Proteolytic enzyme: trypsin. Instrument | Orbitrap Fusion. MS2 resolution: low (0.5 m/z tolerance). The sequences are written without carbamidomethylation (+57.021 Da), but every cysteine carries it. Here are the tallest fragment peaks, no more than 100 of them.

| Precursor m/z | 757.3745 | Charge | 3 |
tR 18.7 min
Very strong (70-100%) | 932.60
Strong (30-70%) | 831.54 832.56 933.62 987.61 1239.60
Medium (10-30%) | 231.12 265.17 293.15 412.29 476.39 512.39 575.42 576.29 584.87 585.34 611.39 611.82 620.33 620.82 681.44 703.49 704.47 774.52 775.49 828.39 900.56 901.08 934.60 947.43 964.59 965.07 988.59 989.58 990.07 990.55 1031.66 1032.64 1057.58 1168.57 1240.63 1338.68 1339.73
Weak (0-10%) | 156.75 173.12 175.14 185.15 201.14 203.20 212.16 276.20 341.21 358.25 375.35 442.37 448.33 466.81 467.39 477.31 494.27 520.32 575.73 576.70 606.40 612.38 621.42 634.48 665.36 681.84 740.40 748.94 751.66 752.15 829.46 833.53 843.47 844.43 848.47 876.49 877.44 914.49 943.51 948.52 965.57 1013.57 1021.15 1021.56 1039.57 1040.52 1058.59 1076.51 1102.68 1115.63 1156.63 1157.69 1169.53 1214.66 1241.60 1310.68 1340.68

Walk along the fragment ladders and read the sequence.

With m/z 757.3745 and charge 3+, the precursor has a neutral mass of 2269.102 Da.

Reading from the C-terminal end, the y series starts at water plus a proton (19.018):
y1 175.14: +156.12 = R
y2 276.20: +101.06 = T
y3 375.35: +99.15 = V
y4 476.39: +101.04 = T
y5 575.42: +99.03 = V
y6 703.49: +128.07 = K/Q
y7 774.52: +71.03 = A
y8 831.54: +57.02 = G
y9 932.60: +101.06 = T
y10 1031.66: +99.06 = V
y11 1102.68: +71.02 = A
Difference between MH+ and the last y ion: 1167.43 = a stretch that the mass alone does not identify

The b series is read from the N-terminus and starts from a proton (1.007):
b2 293.15: +292.14 = a gap that fits E + Y (order open)
b 665.36: +372.21 = a gap consistent with W + W
b 828.39: +163.03 = Y
b 1168.57: +340.18 = a stretch that the mass alone does not identify
b 1239.60: +71.03 = A
b 1338.68: +99.08 = V

That gives {292.14}{372.21}Y{340.18}AVTGA(K/Q)VTVTR; these steps do not settle the rest.

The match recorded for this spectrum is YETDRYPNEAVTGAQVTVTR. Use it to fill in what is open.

YE weighs 292.106, for the gap of 292.14.
TDR weighs 372.176, for the gap of 372.21.
PNE weighs 340.138, for the gap of 340.18.
The whole peptide comes to 2269.097 Da, against 2269.102 measured.

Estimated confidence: 99%
Peak identities: {"y1 +R": 175.14, "y2 +T": 276.20, "y3 +V": 375.35, "y4 +T": 476.39, "y5 +V": 575.42, "y6 +Q": 703.49, "y7 +A": 774.52, "y8 +G": 831.54, "y9 +T": 932.60, "y9^2+": 466.81, "y10 +V": 1031.66, "y11 +A": 1102.68, "b2 +YE": 293.15, "b5 +TDR": 665.36, "b6 +Y": 828.39, "b8^2+ +PN": 520.32, "b9 +E": 1168.57, "b9^2+": 584.87, "b10 +A": 1239.60, "b10^2+": 620.33, "b11 +V": 1338.68, "b13^2+ +TG": 748.94, "b15^2+ +AQ": 848.47, "y3-NH3": 358.25, "y9-H2O": 914.49, "y12-NH3": 1214.66, "b8-H2O": 1021.56, "b10-H2O^2+": 611.39, "a2": 265.17, "y4 13C": 477.31, "y6 13C": 704.47, "y7 13C": 775.49, "b6 13C": 829.46, "y8 13C": 832.56, "y9 13C": 933.62, "y10 13C": 1032.64, "b9 13C": 1169.53, "b10 13C": 1240.63, "b11 13C": 1339.73}